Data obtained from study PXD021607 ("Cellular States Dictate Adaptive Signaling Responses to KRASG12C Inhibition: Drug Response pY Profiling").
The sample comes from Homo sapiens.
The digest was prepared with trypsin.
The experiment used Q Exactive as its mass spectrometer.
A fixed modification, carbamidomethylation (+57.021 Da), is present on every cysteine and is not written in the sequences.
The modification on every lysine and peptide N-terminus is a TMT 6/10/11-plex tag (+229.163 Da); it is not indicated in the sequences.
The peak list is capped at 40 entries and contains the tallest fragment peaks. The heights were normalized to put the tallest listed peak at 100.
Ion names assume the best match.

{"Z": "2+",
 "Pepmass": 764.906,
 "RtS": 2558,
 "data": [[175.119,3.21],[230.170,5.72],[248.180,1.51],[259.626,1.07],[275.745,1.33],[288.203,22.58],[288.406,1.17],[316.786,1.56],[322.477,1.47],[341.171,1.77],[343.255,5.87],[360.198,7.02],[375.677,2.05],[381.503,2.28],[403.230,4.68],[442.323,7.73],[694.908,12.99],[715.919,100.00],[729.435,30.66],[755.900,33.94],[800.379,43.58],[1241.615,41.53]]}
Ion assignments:
y_1 +R: 175.119
y_2 +I: 288.203
y_3 +D: 403.230
y_6 +GIR: 729.435
b_1 +L: 343.255
b_2 +V: 442.323
b_4 +Y(+79.97)D: 800.379
b_8: 1241.615
prec-H3PO4++: 715.919
prec-H2O++: 755.900
intact tag: 230.170
Call: LVY(+79.97)DGIRDIR (high, 98%)
Chemical formula: C62[13C]4H111N17[15N]O21P
Share of listed intensity explained: 90%
Cleavages seen: 6 of 9
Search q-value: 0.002
Taxon: Homo sapiens
Precursor neutral mass: 1527.797 Da